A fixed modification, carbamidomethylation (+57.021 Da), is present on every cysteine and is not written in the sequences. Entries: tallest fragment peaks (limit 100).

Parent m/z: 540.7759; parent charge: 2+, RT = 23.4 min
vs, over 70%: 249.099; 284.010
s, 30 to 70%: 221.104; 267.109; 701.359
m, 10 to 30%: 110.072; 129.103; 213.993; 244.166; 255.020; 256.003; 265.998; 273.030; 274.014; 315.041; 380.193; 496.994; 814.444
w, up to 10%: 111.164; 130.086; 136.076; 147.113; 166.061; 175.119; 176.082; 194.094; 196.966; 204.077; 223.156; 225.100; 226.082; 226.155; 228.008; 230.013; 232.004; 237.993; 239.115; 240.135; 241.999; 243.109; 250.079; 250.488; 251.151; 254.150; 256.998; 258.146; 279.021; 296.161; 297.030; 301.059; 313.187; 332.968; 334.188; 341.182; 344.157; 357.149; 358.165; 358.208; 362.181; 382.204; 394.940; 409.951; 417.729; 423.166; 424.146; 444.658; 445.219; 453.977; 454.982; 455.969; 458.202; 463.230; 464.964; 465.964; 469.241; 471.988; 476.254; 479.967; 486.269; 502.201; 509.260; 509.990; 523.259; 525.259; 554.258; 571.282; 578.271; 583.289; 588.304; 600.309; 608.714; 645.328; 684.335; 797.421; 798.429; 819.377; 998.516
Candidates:
  EHITNQNPK (prob. 99%)
PTMs: none
Molecular formula: C45H73N15O16
Theoretical neutral mass: 1079.5360 Da
Matched intensity: 42%
Protein match: Carbohydrate sulfotransferase 9 (CHST9, Q7L1S5)
Location: 75-83
Species: Homo sapiens
Measured neutral mass: 1079.537 Da
Order not shown by the fragments: none
Fragment matches: 110.072 [imm(H)], 129.103 [y1-18], 130.086 [y1-17], 147.113 [y1], 226.155 [y2-18], 239.115 [a2], 244.166 [y2], 249.099 [b2-18], 267.109 [b2], 341.182 [y3-17], 344.157 [internal-TNQ], 358.208 [y3], 380.193 [b3], 458.202 [internal-TNQN], 463.230 [b4-18], 469.241 [y4-17], 476.254 [y8^2], 486.269 [y4], 583.289 [y5-17], 600.309 [y5], 684.335 [y6-17], 701.359 [y6], 797.421 [y7-17], 814.444 [y7], 819.377 [b7-18]

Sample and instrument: The sample material stems from Homo sapiens. For these spectra the fragmentation method was HCD.